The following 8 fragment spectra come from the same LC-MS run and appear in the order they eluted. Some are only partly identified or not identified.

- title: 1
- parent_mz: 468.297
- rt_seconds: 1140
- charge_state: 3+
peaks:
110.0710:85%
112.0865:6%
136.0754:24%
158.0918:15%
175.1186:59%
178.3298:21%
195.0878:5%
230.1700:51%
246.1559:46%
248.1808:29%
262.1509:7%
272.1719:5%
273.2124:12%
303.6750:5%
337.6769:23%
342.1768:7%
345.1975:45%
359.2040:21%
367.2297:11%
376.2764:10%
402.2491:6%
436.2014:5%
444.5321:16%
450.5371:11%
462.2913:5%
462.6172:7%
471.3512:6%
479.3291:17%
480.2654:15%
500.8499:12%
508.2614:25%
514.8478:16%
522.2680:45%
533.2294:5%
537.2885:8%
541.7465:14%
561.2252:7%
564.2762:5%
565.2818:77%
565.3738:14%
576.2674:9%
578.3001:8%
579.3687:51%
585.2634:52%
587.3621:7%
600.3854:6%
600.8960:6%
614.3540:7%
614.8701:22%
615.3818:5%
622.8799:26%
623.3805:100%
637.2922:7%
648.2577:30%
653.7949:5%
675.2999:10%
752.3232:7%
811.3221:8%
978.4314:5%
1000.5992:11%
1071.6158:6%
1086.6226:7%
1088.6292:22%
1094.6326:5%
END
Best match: K[TMT6plex]LEK[TMT6plex]AEAR
Assignment confidence: likely
Close rivals: [TMT6plex]-KLEK[TMT6plex]AEAR - long shot
From protein: ATP-binding cassette sub-family F member 3 (ABCF3, Q9NUQ8); Residues: 122-129; Observed mass: 1401.869 Da
Peak identities, taking the likeliest candidate: 175.12 (y1), 230.17 (tag ion), 579.37 (b6²⁺), 246.16 (y2), 479.33 (b4²⁺), 514.85 (b5²⁺), 158.09 (y1-NH3), 462.62 (precursor-NH3³⁺), 471.35 (b2), 112.09 (Imm-R-NH3), 600.39 (b3), 402.25 (y5²⁺), 462.29 (precursor-H2O³⁺)

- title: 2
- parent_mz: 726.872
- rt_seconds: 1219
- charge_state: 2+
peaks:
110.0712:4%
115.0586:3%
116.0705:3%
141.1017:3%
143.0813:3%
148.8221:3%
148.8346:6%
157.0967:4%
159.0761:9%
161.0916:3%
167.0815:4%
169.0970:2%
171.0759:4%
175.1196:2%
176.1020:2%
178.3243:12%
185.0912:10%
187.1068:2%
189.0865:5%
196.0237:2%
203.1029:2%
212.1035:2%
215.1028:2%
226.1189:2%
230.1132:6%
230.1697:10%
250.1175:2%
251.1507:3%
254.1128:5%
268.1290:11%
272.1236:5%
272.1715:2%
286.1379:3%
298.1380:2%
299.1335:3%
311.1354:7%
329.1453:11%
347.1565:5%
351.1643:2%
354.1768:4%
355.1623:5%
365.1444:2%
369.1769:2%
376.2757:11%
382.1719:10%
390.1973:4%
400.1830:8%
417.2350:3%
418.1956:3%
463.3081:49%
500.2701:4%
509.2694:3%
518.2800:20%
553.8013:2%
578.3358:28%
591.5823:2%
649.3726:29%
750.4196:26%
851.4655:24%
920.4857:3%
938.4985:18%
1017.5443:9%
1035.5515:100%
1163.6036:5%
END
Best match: STTGAPSTTADSK[TMT6plex]
Assignment confidence: near certain
Formula: C56[13C]4H102N15[15N]O25; From protein: E3 ubiquitin-protein ligase HECTD1 (HECTD1, Q9ULT8); Residues: 259-271; Observed mass: 1451.729 Da
Peak identities: 1035.55 (y8), 463.31 (y2), 649.37 (y4), 578.34 (y3), 750.42 (y5), 851.47 (y6), 518.28 (y8²⁺), 938.50 (y7), 329.15 (b4-H2O), 376.28 (y1), 268.13 (int PST-H2O), 185.09 (int PS), 230.17 (tag ion), 1017.54 (y8-H2O), 159.08 (int TG), 400.18 (b5-H2O), 230.11 (int TGA), 272.12 (b3-H2O), 1163.60 (y10), 189.09 (b2), 347.16 (b4), 171.08 (b2-H2O), 157.10 (int PS-CO), 167.08 (int PS-H2O), 390.20 (a5), 286.14 (int PST), 141.10 (int AP-CO), 920.49 (y7-H2O), 161.09 (a2), 417.24 (y6-H2O²⁺), 509.27 (y8-H2O²⁺), 418.20 (b5), 203.10 (int TT), 553.80 (y9²⁺), 169.10 (int AP), 212.10 (int TGA-H2O), 226.12 (int GAP)

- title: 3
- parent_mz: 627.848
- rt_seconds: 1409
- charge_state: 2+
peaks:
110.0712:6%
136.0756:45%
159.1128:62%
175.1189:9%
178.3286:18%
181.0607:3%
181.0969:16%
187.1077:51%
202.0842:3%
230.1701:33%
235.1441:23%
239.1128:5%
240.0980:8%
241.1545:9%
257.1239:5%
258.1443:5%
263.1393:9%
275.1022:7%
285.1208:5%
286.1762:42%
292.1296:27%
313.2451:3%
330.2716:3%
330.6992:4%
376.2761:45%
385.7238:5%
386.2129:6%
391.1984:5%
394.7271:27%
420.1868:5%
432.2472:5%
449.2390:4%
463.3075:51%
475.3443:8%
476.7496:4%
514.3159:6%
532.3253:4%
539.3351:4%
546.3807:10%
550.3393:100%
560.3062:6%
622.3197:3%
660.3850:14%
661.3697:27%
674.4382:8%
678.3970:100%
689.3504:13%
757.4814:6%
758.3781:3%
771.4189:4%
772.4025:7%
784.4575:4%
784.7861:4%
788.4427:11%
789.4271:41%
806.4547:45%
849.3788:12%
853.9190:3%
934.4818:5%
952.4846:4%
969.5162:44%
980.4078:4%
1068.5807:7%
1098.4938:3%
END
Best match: SVVYQQSSK[TMT6plex]
Assignment confidence: near certain
Formula: C52[13C]4H92N13[15N]O18; From protein: Ubiquitin carboxyl-terminal hydrolase 10 (USP10, Q14694); Residues: 612-620; Observed mass: 1253.681 Da
Peak identities: 550.34 (y3), 678.40 (y4), 159.11 (a2), 187.11 (b2), 463.31 (y2), 136.08 (Imm-Y), 806.45 (y5), 376.28 (y1), 969.52 (y6), 286.18 (b3), 789.43 (y5-NH3), 230.17 (tag ion), 661.37 (y4-NH3), 292.13 (int YQ), 394.73 (y5-H2O²⁺), 235.14 (int VY-CO), 660.39 (y4-H2O), 788.44 (y5-H2O), 263.14 (int VY), 1068.58 (y7), 420.19 (int YQQ), 257.12 (int QQ), 391.20 (int VYQ), 330.70 (y4-H2O²⁺), 952.48 (y6-NH3), 476.75 (y6-NH3²⁺), 449.24 (b4), 532.33 (y3-H2O)

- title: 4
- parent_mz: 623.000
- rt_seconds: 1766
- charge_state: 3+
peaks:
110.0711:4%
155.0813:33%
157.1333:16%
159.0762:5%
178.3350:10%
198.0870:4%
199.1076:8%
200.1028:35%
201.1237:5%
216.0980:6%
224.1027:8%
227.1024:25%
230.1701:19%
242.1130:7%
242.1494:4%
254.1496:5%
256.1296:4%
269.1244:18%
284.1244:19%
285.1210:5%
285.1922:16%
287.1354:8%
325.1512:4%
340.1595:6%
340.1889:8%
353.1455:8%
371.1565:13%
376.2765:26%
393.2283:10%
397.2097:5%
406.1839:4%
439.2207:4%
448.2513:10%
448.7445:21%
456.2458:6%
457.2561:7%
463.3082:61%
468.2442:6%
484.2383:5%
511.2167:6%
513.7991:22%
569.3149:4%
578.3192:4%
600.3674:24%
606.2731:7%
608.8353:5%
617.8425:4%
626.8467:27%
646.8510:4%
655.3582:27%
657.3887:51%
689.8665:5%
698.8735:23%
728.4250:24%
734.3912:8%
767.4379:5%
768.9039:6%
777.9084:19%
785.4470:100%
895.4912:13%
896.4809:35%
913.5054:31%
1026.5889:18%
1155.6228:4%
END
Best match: AGAISASGPELQGAGHSK[TMT6plex]
Assignment confidence: near certain
Formula: C76[13C]4H132N23[15N]O27; From protein: Neuroblast differentiation-associated protein AHNAK (AHNAK, Q09666); Residues: 226-243; Observed mass: 1865.978 Da
Peak identities: 785.45 (y6), 463.31 (y2), 657.39 (y4), 200.10 (b3), 896.48 (y7-NH3), 155.08 (int GP), 913.51 (y7), 626.85 (y10²⁺), 655.36 (y11²⁺), 376.28 (y1), 227.10 (int PE), 600.37 (y3), 728.43 (y5), 698.87 (y12²⁺), 513.80 (y8²⁺), 448.74 (y7-NH3²⁺), 230.17 (tag ion), 284.12 (int GPE), 777.91 (y14²⁺), 1026.59 (y8), 895.49 (y7-H2O), 371.16 (int SGPE), 393.23 (y6²⁺), 448.25 (y7-H2O²⁺), 224.10 (int SGP-H2O), 734.39 (y13²⁺), 199.11 (int PE-CO), 340.19 (int PEL), 242.11 (int SGP), 457.26 (y7²⁺), 468.24 (int PELQ), 216.10 (int ASG), 768.90 (y14-H2O²⁺), 689.87 (y12-H2O²⁺), 767.44 (y6-H2O), 201.12 (int IS), 159.08 (int SA), 397.21 (int GPEL), 110.07 (Imm-H), 1155.62 (y9), 617.84 (y10-H2O²⁺), 198.09 (int ASG-H2O), 242.15 (int LQ), 569.31 (y9-H2O²⁺), 578.32 (y9²⁺)

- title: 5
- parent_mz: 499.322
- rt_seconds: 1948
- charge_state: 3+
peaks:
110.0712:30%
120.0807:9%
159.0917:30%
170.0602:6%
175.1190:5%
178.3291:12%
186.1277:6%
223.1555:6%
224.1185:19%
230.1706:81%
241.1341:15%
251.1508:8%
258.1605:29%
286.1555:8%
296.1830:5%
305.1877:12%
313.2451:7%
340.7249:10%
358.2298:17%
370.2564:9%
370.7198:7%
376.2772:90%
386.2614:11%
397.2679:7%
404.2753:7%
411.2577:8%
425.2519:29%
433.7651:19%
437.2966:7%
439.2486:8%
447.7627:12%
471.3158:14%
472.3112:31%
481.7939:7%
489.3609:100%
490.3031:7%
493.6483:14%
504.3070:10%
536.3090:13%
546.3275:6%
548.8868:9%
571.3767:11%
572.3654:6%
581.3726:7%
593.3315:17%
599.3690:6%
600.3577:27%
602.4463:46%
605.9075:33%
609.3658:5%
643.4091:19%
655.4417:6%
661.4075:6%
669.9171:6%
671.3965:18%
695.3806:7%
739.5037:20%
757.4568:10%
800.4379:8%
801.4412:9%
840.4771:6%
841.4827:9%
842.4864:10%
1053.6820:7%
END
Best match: WVNK[TMT6plex]HLIK[TMT6plex]
Assignment confidence: near certain
Formula: C66[13C]8H120N16[15N]2O14; From protein: Plectin (PLEC, Q15149); Residues: 188-195; Observed mass: 1494.944 Da
Peak identities: 489.36 (y2), 376.28 (y1), 230.17 (tag ion), 602.45 (y3), 605.91 (y6²⁺), 472.31 (int NK[TMT6plex]), 110.07 (Imm-H), 159.09 (Imm-W), 258.16 (a2), 739.50 (y4), 493.65 (precursor-NH3³⁺), 447.76 (b5²⁺), 571.38 (int VNK[TMT6plex]), 757.46 (b4), 504.31 (b6²⁺), 548.89 (y5²⁺), 370.26 (y4²⁺), 439.25 (b5-NH3²⁺), 286.16 (b2), 251.15 (int HL), 370.72 (b4-NH3²⁺), 437.30 (y7³⁺), 404.28 (y6³⁺), 655.44 (y7²⁺), 223.16 (int HL-CO), 609.37 (int NK[TMT6plex]H)

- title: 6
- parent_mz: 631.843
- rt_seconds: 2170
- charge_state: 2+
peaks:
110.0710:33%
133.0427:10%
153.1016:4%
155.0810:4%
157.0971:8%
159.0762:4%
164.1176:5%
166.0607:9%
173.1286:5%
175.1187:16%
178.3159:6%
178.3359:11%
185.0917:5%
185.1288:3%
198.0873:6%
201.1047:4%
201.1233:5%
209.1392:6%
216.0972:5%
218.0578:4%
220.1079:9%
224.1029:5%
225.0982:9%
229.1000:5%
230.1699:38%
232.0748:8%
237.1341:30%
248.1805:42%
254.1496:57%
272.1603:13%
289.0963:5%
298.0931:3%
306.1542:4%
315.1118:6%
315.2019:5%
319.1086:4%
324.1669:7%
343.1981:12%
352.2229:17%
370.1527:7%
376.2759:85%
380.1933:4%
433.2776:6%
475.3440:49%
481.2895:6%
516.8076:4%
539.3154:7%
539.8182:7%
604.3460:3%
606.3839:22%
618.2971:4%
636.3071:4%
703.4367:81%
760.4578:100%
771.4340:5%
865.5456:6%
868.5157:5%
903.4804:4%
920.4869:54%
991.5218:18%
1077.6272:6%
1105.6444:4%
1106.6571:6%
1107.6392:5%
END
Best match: ASLAC[Carbamidomethyl]GPMVK[TMT6plex]
Assignment confidence: near certain
Formula: C51[13C]4H96N13[15N]O15S2; From protein: Cytoplasmic dynein 1 heavy chain 1 (DYNC1H1, Q14204); Residues: 3385-3394; Observed mass: 1261.671 Da
Peak identities: 760.46 (y5), 376.28 (y1), 703.44 (y4), 254.15 (b3-H2O), 920.49 (y6), 475.34 (y2), 230.17 (tag ion), 606.38 (y3), 991.52 (y7), 272.16 (b3), 343.20 (b4), 133.04 (Imm-C(cam)), 232.07 (int AC[Carbamidomethyl]), 315.11 (int C[Carbamidomethyl]GP), 289.10 (int AC[Carbamidomethyl]G), 229.10 (int PM), 315.20 (a4), 173.13 (int SL-CO), 201.12 (int SL), 218.06 (int C[Carbamidomethyl]G), 159.08 (b2), 155.08 (int GP), 201.10 (int PM-CO), 185.13 (int LA)

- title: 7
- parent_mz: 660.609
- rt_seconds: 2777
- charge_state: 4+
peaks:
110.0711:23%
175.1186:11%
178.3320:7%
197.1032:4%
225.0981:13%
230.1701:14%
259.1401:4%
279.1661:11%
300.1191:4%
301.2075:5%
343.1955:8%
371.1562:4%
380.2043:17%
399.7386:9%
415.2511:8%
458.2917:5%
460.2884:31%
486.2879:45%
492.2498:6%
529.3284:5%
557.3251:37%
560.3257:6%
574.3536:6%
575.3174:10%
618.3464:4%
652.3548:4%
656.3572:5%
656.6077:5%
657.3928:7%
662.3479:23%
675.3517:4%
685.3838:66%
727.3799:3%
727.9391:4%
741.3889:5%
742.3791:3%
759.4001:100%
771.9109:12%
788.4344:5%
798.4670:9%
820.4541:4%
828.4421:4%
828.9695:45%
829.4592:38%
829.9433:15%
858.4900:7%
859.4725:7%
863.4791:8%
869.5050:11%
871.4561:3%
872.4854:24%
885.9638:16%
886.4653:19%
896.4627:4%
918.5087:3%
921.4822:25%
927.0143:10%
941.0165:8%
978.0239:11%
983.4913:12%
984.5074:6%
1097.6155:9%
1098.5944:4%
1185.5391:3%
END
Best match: [TMT6plex]-AGGAAQLALDK[TMT6plex]SDSHPSDALTR
Assignment confidence: near certain
Formula: C106[13C]8H189N31[15N]2O38; From protein: Very long-chain specific acyl-CoA dehydrogenase, mitochondrial (ACADVL, P49748); Residues: 41-62; Observed mass: 2638.407 Da; Termini: one end was not made by the enzyme
Peak identities: 759.40 (y7), 685.38 (b6), 486.29 (b4), 828.97 (b13²⁺), 557.33 (b5), 460.29 (y4), 921.48 (y15²⁺), 872.49 (b14²⁺), 662.35 (y6), 110.07 (Imm-H), 886.47 (y14²⁺ iso1), 380.20 (y7²⁺), 885.96 (y14²⁺), 230.17 (tag ion), 225.10 (int SH), 771.91 (y12²⁺), 983.49 (y9), 869.51 (b8), 978.02 (y16²⁺), 175.12 (y1), 575.32 (y5), 798.47 (b7), 1097.62 (b10), 941.02 (b15²⁺), 863.48 (b14-H2O²⁺), 415.25 (b3), 657.39 (a6), 560.33 (int DK[TMT6plex]S), 492.25 (y9²⁺), 656.61 (precursor-NH3⁴⁺ iso1), 741.39 (y7-H2O), 301.21 (b1), 656.36 (precursor-NH3⁴⁺), 458.29 (a4), 529.33 (a5), 675.35 (int DK[TMT6plex]SD), 371.16 (int PSDA), 820.45 (b13-NH3²⁺), 300.12 (int PSD), 727.94 (b11²⁺), 652.35 (y16³⁺), 896.46 (y8), 259.14 (y2-NH3), 197.10 (int SH-CO), 727.38 (b18³⁺), 742.38 (y7-NH3)

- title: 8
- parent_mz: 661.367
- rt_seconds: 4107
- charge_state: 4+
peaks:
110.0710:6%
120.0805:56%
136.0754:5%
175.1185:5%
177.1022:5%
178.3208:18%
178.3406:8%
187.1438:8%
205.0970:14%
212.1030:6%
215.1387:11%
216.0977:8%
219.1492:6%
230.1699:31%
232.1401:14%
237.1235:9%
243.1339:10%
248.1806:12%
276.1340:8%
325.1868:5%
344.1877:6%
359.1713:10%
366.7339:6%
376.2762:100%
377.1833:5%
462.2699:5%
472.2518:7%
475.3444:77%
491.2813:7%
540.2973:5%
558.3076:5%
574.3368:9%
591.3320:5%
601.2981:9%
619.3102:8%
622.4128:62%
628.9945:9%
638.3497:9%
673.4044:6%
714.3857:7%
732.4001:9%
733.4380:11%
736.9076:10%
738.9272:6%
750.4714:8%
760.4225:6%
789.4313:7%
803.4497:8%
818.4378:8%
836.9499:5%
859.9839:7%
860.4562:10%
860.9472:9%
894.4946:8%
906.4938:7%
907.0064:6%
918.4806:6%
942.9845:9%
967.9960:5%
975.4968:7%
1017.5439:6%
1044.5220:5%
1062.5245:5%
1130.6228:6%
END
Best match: FGATLEIVTDK[TMT6plex]SQEGSQFVK[TMT6plex]
Assignment confidence: near certain
Formula: C113[13C]8H194N26[15N]2O37; From protein: Eukaryotic peptide chain release factor subunit 1 (ETF1, P62495); Residues: 385-404; Observed mass: 2641.439 Da
Peak identities: 376.28 (y1), 475.34 (y2), 622.41 (y3), 120.08 (Imm-F), 230.17 (tag ion), 205.10 (b2), 215.14 (int TL), 733.44 (y4-NH3), 243.13 (int LE), 359.17 (b4-H2O), 601.30 (b6-H2O), 574.34 (int TDK[TMT6plex]), 732.40 (b7), 619.31 (b6), 276.13 (b3), 750.47 (y4), 187.14 (int TL-CO), 216.10 (int SQ), 714.39 (b7-H2O), 472.25 (b5-H2O), 906.49 (y12²⁺), 673.40 (int VTDK[TMT6plex]), 377.18 (b4), 177.10 (a2)

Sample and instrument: Organism(s): Homo sapiens. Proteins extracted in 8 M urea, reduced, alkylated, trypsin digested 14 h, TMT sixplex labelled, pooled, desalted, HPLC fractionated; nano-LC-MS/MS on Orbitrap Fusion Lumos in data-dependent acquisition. Conditions of this sample: material: cultured cells. The digest was prepared with trypsin. Which instrument and fragmentation? Orbitrap Fusion Lumos and HCD.